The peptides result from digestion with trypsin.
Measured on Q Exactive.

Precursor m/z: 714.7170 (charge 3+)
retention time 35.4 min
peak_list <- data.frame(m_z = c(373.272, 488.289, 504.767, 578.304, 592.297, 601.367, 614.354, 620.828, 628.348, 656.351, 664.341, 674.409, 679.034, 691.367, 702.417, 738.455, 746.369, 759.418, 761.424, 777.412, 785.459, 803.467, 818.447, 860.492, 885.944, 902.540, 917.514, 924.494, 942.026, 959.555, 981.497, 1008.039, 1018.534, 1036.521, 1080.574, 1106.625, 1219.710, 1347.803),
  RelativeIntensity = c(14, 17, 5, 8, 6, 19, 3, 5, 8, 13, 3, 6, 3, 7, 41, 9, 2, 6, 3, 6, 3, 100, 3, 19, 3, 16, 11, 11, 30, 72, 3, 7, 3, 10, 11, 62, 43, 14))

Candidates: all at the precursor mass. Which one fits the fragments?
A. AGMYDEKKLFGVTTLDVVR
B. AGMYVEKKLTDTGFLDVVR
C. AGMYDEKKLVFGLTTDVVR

Which one? A, AGMYDEKKLFGVTTLDVVR.

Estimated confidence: 0.99
Peaks accounted for: {"y7": 803.467, "y9": 959.555, "y10": 1106.625, "y11": 1219.710, "y6": 702.417, "y16 2+": 942.026, "y15 2+": 860.492, "y5": 601.367, "y4": 488.289, "y8": 902.540, "y12": 1347.803, "b9": 1036.521, "y13 2+": 738.455, "y16 3+": 628.348, "y12 2+": 674.409, "b10 2+": 592.297, "y7-H2O": 785.459}